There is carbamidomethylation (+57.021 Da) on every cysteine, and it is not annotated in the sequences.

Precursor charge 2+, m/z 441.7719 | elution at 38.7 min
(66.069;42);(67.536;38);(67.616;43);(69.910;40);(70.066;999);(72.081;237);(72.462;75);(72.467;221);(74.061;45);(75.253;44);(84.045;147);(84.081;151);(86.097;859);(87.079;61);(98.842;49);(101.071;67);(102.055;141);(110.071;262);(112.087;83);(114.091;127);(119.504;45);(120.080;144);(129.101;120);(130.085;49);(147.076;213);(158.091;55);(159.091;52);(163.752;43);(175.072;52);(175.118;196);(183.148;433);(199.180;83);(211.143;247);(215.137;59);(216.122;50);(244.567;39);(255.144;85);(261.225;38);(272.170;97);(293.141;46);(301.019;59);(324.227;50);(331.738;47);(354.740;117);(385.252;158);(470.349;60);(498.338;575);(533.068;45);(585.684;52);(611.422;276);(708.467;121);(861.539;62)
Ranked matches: {"SSPLIIPR": "confident"}
PTMs: none | Molecular formula: C40H71N11O11 | Theoretical neutral mass: 881.5335 Da | Precursor error: -4.8 ppm | Share of listed intensity explained: 62% | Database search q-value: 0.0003 | From protein: Ribosomal protein uS12 methylthiotransferase RimO (rimO, A0A0K2G721) | Protein's organism: Nitrospira moscoviensis | Precursor neutral mass: 881.529 Da | Order taken from the database: none
Identified fragments: 70.07 [immonium P] | 86.10 [immonium L/I] | 112.09 [immonium R-17] | 147.08 [a2] | 158.09 [y1-17] | 175.07 [b2] | 175.12 [y1] | 183.15 [int(PL-28)] | 211.14 [int(PL)] | 255.14 [y2-17] | 272.17 [y2] | 324.23 [int(PLI)] | 354.74 [y6^2] | 385.25 [y3] | 498.34 [y4] | 611.42 [y5] | 708.47 [y6]

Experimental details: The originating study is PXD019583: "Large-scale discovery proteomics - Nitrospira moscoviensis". Source species: Nitrospira moscoviensis. Experimental condition: run type: fraction series; strain: M-1; genome: NZ_CP011801.1; material: cells; medium: NOB mineral salts medium with nitrite; setting: membrane bioreactor, steady state; extract: soluble protein fraction, high pH reversed-phase fractionated; fraction: high pH fraction 5. Cleavage enzyme: trypsin. The peptides were measured on Q Exactive.